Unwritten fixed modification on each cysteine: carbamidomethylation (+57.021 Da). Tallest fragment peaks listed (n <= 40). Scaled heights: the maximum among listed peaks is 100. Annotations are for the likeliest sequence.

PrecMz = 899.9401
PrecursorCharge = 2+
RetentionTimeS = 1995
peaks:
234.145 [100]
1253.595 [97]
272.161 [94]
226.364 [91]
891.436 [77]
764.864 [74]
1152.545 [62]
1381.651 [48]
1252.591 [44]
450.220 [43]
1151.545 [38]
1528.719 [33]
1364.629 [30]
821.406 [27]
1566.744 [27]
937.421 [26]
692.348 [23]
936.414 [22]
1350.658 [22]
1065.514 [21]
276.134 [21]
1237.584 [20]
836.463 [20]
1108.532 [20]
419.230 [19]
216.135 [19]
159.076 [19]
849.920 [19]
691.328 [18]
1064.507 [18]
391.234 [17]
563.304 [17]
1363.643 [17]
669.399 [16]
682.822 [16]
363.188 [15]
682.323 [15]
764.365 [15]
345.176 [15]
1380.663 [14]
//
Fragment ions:
- y2, 234.145
- y3, 363.188
- y4, 450.220
- y5, 563.304
- y6, 692.348
- y8, 936.414
- y9, 1064.507
- y10, 1151.545
- y11, 1252.591
- y12, 1380.663
- y13^2+, 764.365
- b2, 159.076
- b3, 272.161
- b4, 419.230
- y2-18, 216.135
- y3-18, 345.176
- a4, 391.234
- int FQ, 276.134
- y8 M+1, 937.421
- y9 M+1, 1065.514
Sequence: TGLFQTSKEDELSESK (confidence 0.99)
Modified residues: none | Elemental formula: C76H123N19O31 | Theoretical neutral mass: 1797.8632 Da | Source protein: Synaptotagmin-like protein 2 (SYTL2, Q9HCH5)

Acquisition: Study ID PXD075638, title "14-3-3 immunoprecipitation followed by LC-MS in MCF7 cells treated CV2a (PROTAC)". Sample: Homo sapiens. The study tests whether a molecular glue-based PROTAC (CV2a), linking a 14-3-3/ERα stabilizer to a VHL ligand, stabilizes the 14-3-3/ERα complex in cells. MCF7 cells were treated with vehicle (DMSO) or 10 µM CV2a for 6 or 24 h, and endogenous 14-3-3 was immunoprecipitated and its interactors were profiled by label-free LC-MS/MS. Experimental condition: strain: MCF7; material: cells; extract: pan-14-3-3 immunoprecipitation. Proteins were digested with trypsin. Measured on Orbitrap Exploris 480 (HCD).